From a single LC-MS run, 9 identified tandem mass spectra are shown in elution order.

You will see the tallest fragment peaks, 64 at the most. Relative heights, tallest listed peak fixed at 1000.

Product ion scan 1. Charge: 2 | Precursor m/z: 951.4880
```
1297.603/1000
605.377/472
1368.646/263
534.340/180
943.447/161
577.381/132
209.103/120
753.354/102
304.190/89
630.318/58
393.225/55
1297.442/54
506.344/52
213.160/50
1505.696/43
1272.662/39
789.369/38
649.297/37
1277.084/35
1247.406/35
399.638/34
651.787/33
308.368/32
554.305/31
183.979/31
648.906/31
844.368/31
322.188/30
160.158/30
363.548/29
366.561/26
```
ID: IVLAHAPGAEPSEPSSPSR [0.90]
Peak assignments:
| m/z | ion |
|---|---|
| 1297.603 | y(13) |
| 605.377 | b(6) |
| 1368.646 | y(14) |
| 534.340 | b(5) |
| 943.447 | y(9) |
| 577.381 | a(6) |
| 209.103 | int. AH |
| 753.354 | y(15)²⁺ |
| 630.318 | y(6) |
| 393.225 | int. LAHA |
| 506.344 | a(5) |
| 213.160 | b(2) |
| 1505.696 | y(15) |
| 1272.662 | b(13) |
| 322.188 | int. LAH |

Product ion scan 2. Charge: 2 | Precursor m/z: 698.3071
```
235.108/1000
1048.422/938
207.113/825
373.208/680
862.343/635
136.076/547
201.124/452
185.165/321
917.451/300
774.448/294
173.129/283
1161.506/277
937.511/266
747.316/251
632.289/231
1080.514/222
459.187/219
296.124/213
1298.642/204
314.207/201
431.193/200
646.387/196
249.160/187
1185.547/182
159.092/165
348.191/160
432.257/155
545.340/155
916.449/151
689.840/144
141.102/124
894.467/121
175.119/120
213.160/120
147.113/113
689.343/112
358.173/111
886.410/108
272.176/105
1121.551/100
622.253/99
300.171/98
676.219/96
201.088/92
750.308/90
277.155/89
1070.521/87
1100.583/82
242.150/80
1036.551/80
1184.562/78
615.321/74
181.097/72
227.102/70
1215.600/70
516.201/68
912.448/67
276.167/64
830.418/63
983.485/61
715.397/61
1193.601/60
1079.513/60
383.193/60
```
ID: AYIWDDSGDPEK [0.99]
Peak assignments:
| m/z | ion |
|---|---|
| 235.108 | b(2) |
| 1048.422 | y(9) |
| 207.113 | a(2) |
| 373.208 | y(3) |
| 862.343 | y(8) |
| 136.076 | immonium Y |
| 1161.506 | y(10) |
| 747.316 | y(7) |
| 632.289 | y(6) |
| 249.160 | int. YI-CO |
| 159.092 | immonium W |
| 348.191 | b(3) |
| 147.113 | y(1) |
| 272.176 | int. IW-CO |
| 300.171 | int. IW |
| 277.155 | int. YI |
| 227.102 | int. PE |
| 516.201 | y(9)-NH3²⁺ |

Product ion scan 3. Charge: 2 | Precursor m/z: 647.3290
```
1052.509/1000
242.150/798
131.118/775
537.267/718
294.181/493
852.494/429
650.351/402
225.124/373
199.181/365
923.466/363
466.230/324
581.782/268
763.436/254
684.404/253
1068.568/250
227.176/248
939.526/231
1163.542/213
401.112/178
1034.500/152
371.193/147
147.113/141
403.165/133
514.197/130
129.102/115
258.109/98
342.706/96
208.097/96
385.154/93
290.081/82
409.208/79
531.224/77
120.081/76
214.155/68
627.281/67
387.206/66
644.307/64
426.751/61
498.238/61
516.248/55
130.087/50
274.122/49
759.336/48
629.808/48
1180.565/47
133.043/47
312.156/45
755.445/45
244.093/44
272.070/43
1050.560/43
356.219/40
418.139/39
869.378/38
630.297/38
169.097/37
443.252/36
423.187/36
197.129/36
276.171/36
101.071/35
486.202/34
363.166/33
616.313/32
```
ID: LQEC(+57.02)LIAGDFK [0.99]
Peak assignments:
| m/z | ion |
|---|---|
| 1052.509 | y(9) |
| 242.150 | b(2) |
| 537.267 | y(5) |
| 294.181 | y(2) |
| 650.351 | y(6) |
| 225.124 | b(2)-NH3 |
| 923.466 | y(8) |
| 466.230 | y(4) |
| 581.782 | y(10)-H2O²⁺ |
| 763.436 | y(7) |
| 1163.542 | y(10)-NH3 |
| 1034.500 | y(9)-H2O |
| 371.193 | b(3) |
| 147.113 | y(1) |
| 403.165 | int. EC(+57.02)L |
| 514.197 | b(4)-NH3 |
| 129.102 | y(1)-H2O |
| 258.109 | int. QE |
| 385.154 | int. EC(+57.02)L-H2O |
| 290.081 | int. EC(+57.02) |
| 409.208 | y(3) |
| 531.224 | b(4) |
| 120.081 | immonium F |
| 214.155 | a(2) |
| 627.281 | b(5)-NH3 |
| 387.206 | int. C(+57.02)LI |
| 644.307 | b(5) |
| 516.248 | int. EC(+57.02)LI |
| 130.087 | y(1)-NH3 |
| 274.122 | int. C(+57.02)L |
| 1180.565 | y(10) |
| 133.043 | immonium C(cam) |
| 244.093 | int. AGD |
| 272.070 | int. EC(+57.02)-H2O |
| 418.139 | int. QEC(+57.02) |
| 276.171 | y(2)-H2O |
| 101.071 | immonium Q |
| 616.313 | a(5) |
Looks chimeric with: LLESPAPGIIER (2+, m/z 647.87): b(2) 227.176, b(3) 356.219, b(4) 443.252, y(6) 684.404, y(7) 755.445, y(8) 852.494, y(9) 939.526, y(10) 1068.568

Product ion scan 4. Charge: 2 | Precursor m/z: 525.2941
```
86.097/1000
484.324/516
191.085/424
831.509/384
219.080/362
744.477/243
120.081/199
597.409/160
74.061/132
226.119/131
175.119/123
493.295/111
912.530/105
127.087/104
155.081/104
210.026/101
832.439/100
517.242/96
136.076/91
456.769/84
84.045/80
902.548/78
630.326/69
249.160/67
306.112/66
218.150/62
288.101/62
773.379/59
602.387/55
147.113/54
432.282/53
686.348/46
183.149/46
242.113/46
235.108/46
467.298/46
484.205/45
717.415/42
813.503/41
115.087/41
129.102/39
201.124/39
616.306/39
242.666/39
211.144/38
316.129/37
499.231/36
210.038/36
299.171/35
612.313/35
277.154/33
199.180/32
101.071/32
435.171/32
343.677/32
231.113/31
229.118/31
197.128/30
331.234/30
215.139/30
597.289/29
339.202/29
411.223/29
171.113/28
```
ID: M(+15.99)ASFLPLVR [0.99]
Peak assignments:
| m/z | ion |
|---|---|
| 86.097 | immonium L/I |
| 484.324 | y(4) |
| 191.085 | a(2) |
| 831.509 | y(7) |
| 219.080 | b(2) |
| 744.477 | y(6) |
| 120.081 | immonium F |
| 597.409 | y(5) |
| 175.119 | y(1) |
| 493.295 | precursor-CH4SO²⁺ |
| 155.081 | b(2)-CH4SO |
| 902.548 | y(8) |
| 306.112 | b(3) |
| 288.101 | b(3)-H2O |
| 183.149 | int. LP-CO |
| 242.113 | b(3)-CH4SO |
| 235.108 | int. SF |
| 467.298 | y(4)-NH3 |
| 813.503 | y(7)-H2O |
| 242.666 | y(4)²⁺ |
| 211.144 | int. LP |
| 435.171 | b(4)-H2O |

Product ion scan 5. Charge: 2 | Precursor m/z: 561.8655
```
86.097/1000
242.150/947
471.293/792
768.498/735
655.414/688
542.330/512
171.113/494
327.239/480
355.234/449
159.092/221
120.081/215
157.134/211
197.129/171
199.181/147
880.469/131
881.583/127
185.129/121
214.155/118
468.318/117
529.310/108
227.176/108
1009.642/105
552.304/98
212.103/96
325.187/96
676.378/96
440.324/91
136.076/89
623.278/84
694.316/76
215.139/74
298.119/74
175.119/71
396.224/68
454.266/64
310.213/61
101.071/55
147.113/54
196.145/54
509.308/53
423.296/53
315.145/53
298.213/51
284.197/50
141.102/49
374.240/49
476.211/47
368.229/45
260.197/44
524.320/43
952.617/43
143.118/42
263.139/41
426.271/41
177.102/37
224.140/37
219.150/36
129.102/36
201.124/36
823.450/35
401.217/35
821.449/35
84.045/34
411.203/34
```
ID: LGAIILAPNLK [0.99]
Peak assignments:
| m/z | ion |
|---|---|
| 86.097 | immonium L/I |
| 242.150 | b(3) |
| 471.293 | y(4) |
| 768.498 | y(7) |
| 655.414 | y(6) |
| 542.330 | y(5) |
| 171.113 | b(2) |
| 327.239 | a(4) |
| 355.234 | b(4) |
| 157.134 | int. AI-CO |
| 199.181 | int. II-CO |
| 881.583 | y(8) |
| 185.129 | int. AI |
| 214.155 | a(3) |
| 468.318 | b(5) |
| 227.176 | int. II |
| 1009.642 | y(10) |
| 212.103 | int. PN |
| 325.187 | int. PNL |
| 440.324 | a(5) |
| 396.224 | int. LAPN |
| 454.266 | y(4)-NH3 |
| 147.113 | y(1) |
| 298.213 | int. AII |
| 374.240 | y(3) |
| 260.197 | y(2) |
| 952.617 | y(9) |
| 143.118 | a(2) |
| 224.140 | b(3)-H2O |
| 129.102 | y(1)-H2O |

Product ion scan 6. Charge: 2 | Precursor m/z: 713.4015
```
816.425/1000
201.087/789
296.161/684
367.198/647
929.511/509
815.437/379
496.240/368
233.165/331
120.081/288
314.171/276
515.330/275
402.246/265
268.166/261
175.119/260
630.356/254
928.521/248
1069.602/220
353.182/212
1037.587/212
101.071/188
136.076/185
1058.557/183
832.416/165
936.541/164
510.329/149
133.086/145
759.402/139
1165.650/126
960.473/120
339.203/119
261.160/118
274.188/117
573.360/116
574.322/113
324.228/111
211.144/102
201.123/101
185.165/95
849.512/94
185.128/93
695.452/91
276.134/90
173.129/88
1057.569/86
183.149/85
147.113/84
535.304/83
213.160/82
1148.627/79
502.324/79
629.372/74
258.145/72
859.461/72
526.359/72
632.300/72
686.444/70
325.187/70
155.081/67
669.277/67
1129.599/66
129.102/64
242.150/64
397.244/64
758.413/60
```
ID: IFQTSYLALLEK [0.99]
Peak assignments:
| m/z | ion |
|---|---|
| 233.165 | a(2) |
| 120.081 | immonium F |
| 101.071 | immonium Q |
| 136.076 | immonium Y |
| 936.541 | y(8) |
| 1165.650 | y(10) |
| 261.160 | b(2) |
| 573.360 | y(5) |
| 574.322 | y(10)-H2O²⁺ |
| 849.512 | y(7) |
| 147.113 | y(1) |
| 1148.627 | y(10)-NH3 |
| 502.324 | y(4) |
| 258.145 | y(2)-H2O |
| 686.444 | y(6) |
| 129.102 | y(1)-H2O |

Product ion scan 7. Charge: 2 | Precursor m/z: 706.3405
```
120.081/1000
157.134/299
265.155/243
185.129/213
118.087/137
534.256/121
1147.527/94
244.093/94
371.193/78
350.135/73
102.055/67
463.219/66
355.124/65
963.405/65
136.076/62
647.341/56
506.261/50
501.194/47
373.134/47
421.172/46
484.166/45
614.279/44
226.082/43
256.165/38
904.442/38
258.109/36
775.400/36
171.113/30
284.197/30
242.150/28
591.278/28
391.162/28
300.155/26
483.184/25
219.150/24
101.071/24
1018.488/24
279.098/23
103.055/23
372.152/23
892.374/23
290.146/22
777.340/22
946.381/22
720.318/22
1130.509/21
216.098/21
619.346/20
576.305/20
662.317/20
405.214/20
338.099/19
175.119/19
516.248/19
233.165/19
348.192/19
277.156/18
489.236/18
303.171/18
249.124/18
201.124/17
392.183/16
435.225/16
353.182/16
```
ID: AIADYLQENEFV [0.99]
Peak assignments:
| m/z | ion |
|---|---|
| 120.081 | immonium F |
| 157.134 | a(2) |
| 265.155 | y(2) |
| 185.129 | b(2) |
| 118.087 | y(1) |
| 534.256 | b(5) |
| 1147.527 | b(10) |
| 244.093 | int. EN |
| 371.193 | b(4) |
| 350.135 | int. ADY |
| 102.055 | immonium E |
| 463.219 | int. IADY |
| 355.124 | int. ENE-H2O |
| 136.076 | immonium Y |
| 647.341 | b(6) |
| 506.261 | a(5) |
| 501.194 | int. QENE |
| 373.134 | int. ENE |
| 226.082 | int. EN-H2O |
| 256.165 | b(3) |
| 904.442 | b(8) |
| 258.109 | int. QE |
| 775.400 | b(7) |
| 242.150 | int. LQ |
| 391.162 | int. NEF |
| 300.155 | int. IAD |
| 101.071 | immonium Q |
| 1018.488 | b(9) |
| 279.098 | int. DY |
| 372.152 | int. QEN |
| 1130.509 | b(10)-NH3 |
| 216.098 | int. EN-CO |
| 619.346 | a(6) |
| 405.214 | int. YLQ |
| 516.248 | b(5)-H2O |
| 277.156 | int. YL |
| 392.183 | int. DYL |
| 353.182 | b(4)-H2O |

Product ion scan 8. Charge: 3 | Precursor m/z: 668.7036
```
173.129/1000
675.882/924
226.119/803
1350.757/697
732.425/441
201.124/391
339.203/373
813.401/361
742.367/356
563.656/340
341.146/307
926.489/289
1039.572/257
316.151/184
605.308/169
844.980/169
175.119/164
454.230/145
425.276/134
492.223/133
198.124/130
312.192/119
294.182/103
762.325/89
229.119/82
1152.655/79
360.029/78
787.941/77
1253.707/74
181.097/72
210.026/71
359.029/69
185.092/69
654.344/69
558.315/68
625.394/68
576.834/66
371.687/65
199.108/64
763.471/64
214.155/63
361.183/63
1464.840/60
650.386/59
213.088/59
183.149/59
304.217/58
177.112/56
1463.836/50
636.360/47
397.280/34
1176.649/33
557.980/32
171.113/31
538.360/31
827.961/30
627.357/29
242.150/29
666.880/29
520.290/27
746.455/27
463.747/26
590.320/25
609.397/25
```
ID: SLDPQLPTILLAHLMADR [0.99]
Peak assignments:
| m/z | ion |
|---|---|
| 173.129 | a(2) |
| 675.882 | y(12)²⁺ |
| 226.119 | int. PQ |
| 1350.757 | y(12) |
| 732.425 | y(13)²⁺ |
| 201.124 | b(2) |
| 339.203 | int. PQL |
| 813.401 | y(7) |
| 742.367 | y(6) |
| 563.656 | y(15)³⁺ |
| 341.146 | int. DPQ |
| 926.489 | y(8) |
| 1039.572 | y(9) |
| 316.151 | b(3) |
| 605.308 | y(5) |
| 844.980 | y(15)²⁺ |
| 175.119 | y(1) |
| 454.230 | int. LDPQ |
| 425.276 | int. LPTI |
| 492.223 | y(4) |
| 198.124 | int. PQ-CO |
| 312.192 | int. LPT |
| 294.182 | int. LPT-H2O |
| 229.119 | int. LD |
| 1152.655 | y(10) |
| 787.941 | y(14)-NH3²⁺ |
| 1253.707 | y(11) |
| 181.097 | y(3)²⁺ |
| 185.092 | int. DP-CO |
| 654.344 | b(6) |
| 576.834 | y(10)²⁺ |
| 371.687 | y(6)²⁺ |
| 199.108 | int. PT |
| 214.155 | int. QL-CO |
| 361.183 | y(3) |
| 1464.840 | y(13) M+1 |
| 650.386 | int. PQLPTI |
| 213.088 | int. DP |
| 1463.836 | y(13) |
| 171.113 | int. PT-CO |
| 538.360 | int. PTILL |
| 627.357 | y(11)²⁺ |
| 242.150 | int. QL |
| 666.880 | y(12)-H2O²⁺ |
| 520.290 | y(9)²⁺ |
| 463.747 | y(8)²⁺ |
| 609.397 | int. PTILLA |

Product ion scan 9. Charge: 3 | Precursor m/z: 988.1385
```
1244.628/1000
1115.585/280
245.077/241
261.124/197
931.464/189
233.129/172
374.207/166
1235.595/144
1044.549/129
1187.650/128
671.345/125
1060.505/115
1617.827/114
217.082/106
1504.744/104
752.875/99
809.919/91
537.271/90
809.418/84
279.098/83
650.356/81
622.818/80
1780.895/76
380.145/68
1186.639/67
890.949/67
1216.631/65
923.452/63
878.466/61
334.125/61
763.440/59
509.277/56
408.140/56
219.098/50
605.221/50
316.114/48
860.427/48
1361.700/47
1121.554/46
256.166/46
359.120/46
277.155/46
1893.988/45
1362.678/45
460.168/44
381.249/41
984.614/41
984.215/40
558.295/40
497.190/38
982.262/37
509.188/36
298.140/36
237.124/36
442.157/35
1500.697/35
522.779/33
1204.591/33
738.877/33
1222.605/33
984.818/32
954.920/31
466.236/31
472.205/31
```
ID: AIAFQREDLAEPYLYLLDNETYDEA [0.99]
Peak assignments:
| m/z | ion |
|---|---|
| 1244.628 | b(11) |
| 1115.585 | b(10) |
| 245.077 | int. ED |
| 261.124 | int. PY |
| 931.464 | b(8) |
| 233.129 | int. PY-CO |
| 374.207 | int. PYL |
| 1044.549 | b(9) |
| 671.345 | b(12)²⁺ |
| 1617.827 | b(14) |
| 217.082 | int. ED-CO |
| 1504.744 | b(13) |
| 752.875 | b(13)²⁺ |
| 809.919 | b(14)²⁺ M+1 |
| 537.271 | int. PYLY |
| 809.418 | b(14)²⁺ |
| 279.098 | int. YD |
| 650.356 | int. PYLYL |
| 622.818 | b(11)²⁺ |
| 1780.895 | b(15) |
| 380.145 | int. TYD |
| 890.949 | b(15)²⁺ |
| 1216.631 | a(11) |
| 334.125 | y(3) |
| 763.440 | int. PYLYLL |
| 408.140 | int. YDE |
| 219.098 | y(2) |
| 316.114 | y(3)-H2O |
| 256.166 | b(3) |
| 359.120 | int. DNE |
| 277.155 | int. YL |
| 1893.988 | b(16) |
| 460.168 | int. DNET |
| 558.295 | b(10)²⁺ |
| 497.190 | y(4) |
| 509.188 | int. ETYD |
| 298.140 | int. AEP |
| 522.779 | b(9)²⁺ |
| 466.236 | b(8)²⁺ |
| 472.205 | int. LDNE |

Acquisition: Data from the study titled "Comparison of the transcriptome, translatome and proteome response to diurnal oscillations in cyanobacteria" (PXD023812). This sample is of Synechocystis sp. PCC 6803 substr. GT-I origin. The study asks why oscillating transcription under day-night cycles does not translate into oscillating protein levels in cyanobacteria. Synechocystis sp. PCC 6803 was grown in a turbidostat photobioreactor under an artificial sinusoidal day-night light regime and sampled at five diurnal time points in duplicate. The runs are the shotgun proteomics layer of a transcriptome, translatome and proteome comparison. Bead-beating lysis in 8 M urea/TEAB, DTT/CAA reduction-alkylation, Lys-C then trypsin digestion, C18 Sep-Pak cleanup; nanoLC on 50 cm C18 column, 90 min gradient, Q Exactive HF data-dependent Top 8 acquisition. Experimental condition: strain: PCC 6803 substrain GT-I; material: cells; medium: BG-11; setting: turbidostat photobioreactor, artificial day-night light regime, 7% CO2. Proteins were cut into peptides with trypsin. Spectra were recorded on Q Exactive HF using HCD fragmentation.